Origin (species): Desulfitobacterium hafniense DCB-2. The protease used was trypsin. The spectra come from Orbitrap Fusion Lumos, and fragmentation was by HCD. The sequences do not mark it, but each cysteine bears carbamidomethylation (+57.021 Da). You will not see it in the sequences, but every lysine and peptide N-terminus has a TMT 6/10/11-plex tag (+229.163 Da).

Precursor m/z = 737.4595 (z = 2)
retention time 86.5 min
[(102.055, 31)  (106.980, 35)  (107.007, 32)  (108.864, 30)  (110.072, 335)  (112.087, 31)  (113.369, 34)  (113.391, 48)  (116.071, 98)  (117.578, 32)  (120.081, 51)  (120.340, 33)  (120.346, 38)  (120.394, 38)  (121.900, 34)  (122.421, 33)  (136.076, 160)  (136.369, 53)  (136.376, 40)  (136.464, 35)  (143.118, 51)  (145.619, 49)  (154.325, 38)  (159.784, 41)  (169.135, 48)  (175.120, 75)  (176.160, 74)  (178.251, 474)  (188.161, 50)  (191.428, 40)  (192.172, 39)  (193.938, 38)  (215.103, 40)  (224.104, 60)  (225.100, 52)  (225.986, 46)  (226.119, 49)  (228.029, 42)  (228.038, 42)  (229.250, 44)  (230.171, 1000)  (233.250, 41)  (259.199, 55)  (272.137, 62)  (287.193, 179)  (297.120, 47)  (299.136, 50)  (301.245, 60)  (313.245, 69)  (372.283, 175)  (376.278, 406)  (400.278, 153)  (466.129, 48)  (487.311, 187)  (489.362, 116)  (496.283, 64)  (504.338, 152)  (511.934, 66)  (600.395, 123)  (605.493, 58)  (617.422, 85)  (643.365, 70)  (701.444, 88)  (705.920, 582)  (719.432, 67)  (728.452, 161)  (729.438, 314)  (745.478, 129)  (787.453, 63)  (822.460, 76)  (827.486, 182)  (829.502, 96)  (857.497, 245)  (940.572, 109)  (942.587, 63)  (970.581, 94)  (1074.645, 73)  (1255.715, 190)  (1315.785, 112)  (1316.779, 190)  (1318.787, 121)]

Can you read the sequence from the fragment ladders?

With a charge of 2+, the precursor at m/z 737.4595 amounts to 1472.904 Da as a neutral molecule.

y series, read from the C-terminus, beginning at water plus a proton (19.018):
y1 376.278: +357.260 = K(+229.16)
y2 504.338: +128.060 = Q
y3 617.422: +113.084 = L/I
y4 745.478: +128.056 = Q
y(n) 1074.645: +329.167 = a gap, not read here
Gap between the last y ion and the whole peptide (MH+): 399.27 = a gap that may be A + V, or G + L/I, after taking off the terminal +229.16 (this step gives no order)

b ladder (N-terminus first), start = proton (1.007):
b1 287.193: +286.186 = G with the terminal +229.16
b2 400.278: +113.085 = L/I
b3 487.311: +87.033 = S
b4 600.395: +113.084 = L/I
b5 729.438: +129.043 = E
b6 857.497: +128.059 = Q
b7 970.581: +113.084 = L/I
The last b ion falls 485.32 short of MH+ minus water, which corresponds to a gap that may be K(+229.16) + Q (this step gives no order)

The matching peptide is GLSLEQIQK; 1472.897 Da is its calculated mass. Note that the steps do not separate L from I.

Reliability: 99%
Labelled peaks: 102.055 = E immonium | 230.171 = whole tag | 259.199 = a1 | 287.193 = b1 | 372.283 = a2 | 376.278 = y1 | 400.278 = b2 | 487.311 = b3 | 504.338 = y2 | 600.395 = b4 | 617.422 = y3 | 701.444 = a5 | 728.452 = precursor-H2O^2 | 729.438 = b5 | 745.478 = y4 | 829.502 = a6 | 857.497 = b6 | 942.587 = a7 | 970.581 = b7 | 1074.645 = y7